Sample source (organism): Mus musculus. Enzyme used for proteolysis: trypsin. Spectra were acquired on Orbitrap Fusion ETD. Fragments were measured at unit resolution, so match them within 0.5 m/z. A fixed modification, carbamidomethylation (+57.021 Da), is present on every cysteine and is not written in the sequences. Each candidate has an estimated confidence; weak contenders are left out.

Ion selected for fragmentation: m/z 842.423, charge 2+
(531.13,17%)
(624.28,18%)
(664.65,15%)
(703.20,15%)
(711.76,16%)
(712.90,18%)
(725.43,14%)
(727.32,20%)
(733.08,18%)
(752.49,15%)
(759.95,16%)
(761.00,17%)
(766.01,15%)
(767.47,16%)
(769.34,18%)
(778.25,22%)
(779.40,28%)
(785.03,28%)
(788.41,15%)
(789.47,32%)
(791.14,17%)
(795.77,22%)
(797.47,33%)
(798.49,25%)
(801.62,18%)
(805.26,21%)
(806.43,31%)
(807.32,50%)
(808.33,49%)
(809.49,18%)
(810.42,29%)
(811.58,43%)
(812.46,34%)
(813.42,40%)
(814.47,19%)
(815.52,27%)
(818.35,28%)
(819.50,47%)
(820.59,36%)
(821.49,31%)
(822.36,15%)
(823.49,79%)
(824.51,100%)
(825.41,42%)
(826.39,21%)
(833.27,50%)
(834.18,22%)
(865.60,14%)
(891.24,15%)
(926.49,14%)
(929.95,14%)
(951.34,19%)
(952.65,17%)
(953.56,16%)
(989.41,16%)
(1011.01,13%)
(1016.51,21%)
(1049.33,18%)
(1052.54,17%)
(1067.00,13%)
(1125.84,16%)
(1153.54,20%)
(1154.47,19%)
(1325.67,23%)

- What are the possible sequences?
  KMVGDTTGAQAFASTAK - near certain, 99%

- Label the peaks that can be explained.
  823.49: y8 | 833.27: precursor-H2O 2+ | 1325.67: y14 | 1153.54: y12 | 951.34: y10 | 712.90: y15 2+ | 624.28: y6 | 1052.54: y11 | 531.13: b5 | 989.41: b10

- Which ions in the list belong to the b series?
  b5 and b10.

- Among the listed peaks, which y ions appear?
  y6, y8, y10, y11, y12, y14 and y15.